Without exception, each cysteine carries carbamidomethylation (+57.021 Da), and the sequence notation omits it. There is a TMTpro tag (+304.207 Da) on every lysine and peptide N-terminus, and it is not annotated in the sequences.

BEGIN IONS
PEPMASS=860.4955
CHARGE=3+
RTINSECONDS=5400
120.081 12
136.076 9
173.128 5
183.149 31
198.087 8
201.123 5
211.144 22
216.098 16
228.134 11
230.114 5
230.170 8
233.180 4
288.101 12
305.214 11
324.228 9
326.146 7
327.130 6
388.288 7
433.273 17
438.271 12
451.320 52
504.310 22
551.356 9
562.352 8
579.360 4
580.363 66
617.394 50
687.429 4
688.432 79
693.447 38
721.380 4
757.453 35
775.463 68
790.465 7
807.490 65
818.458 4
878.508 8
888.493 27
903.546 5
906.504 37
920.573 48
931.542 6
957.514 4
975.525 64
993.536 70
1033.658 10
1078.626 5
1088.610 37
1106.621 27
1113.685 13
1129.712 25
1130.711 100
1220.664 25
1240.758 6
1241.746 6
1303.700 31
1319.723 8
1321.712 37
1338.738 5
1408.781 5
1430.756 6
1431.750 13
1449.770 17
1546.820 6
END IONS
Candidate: QALASMSLNTQPILNLEK [secure, 99%]
Modified residues: only the fixed ones; Formula: C101[13C]14H197N25[15N]4O34S; Theoretical neutral mass: 2578.4650 Da; Bond coverage: 17 of 17; Precursor neutral mass: 2578.465 Da
Matched peaks: y1 at 451.320; y2 at 580.363; y3 at 693.447; y4 at 807.490; y5 at 920.573; y6 at 1033.658; y7 at 1130.711; b1 at 433.273; b2 at 504.310; b3 at 617.394; b4 at 688.432; b5 at 775.463; b6 at 906.504; b7 at 993.536; b8 at 1106.621; b9 at 1220.664; b10 at 1321.712; b11 at 1449.770; b12 at 1546.820; y2-H2O at 562.352; y4-NH3 at 790.465; y5-NH3 at 903.546; y7-NH3 at 1113.685; y8-H2O at 1240.758; y8-NH3 at 1241.746; b5-H2O at 757.453; b6-H2O at 888.493; b7-H2O at 975.525; b8-H2O at 1088.610; b10-H2O at 1303.700; b11-H2O at 1431.750; a6 at 878.508; a8 at 1078.626; int. SL-CO at 173.128; int. PI-CO at 183.149; int. NT-H2O at 198.087; int. SL at 201.123; int. PI at 211.144; int. NT at 216.098; int. LN at 228.134; int. TQ at 230.114; int. PIL at 324.228; int. PILN at 438.271; int. PILNL at 551.356; tag ion at 305.214

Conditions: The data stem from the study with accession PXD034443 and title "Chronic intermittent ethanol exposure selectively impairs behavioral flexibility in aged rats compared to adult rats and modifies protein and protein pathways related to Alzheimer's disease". organism=Rattus norvegicus. Sample conditions: material: hippocampus; time: aged (70 weeks old at start); tmt mix: ethanol gavage and water gavage rats; fraction: 14. The protease here was trypsin. Spectra from Q Exactive HF.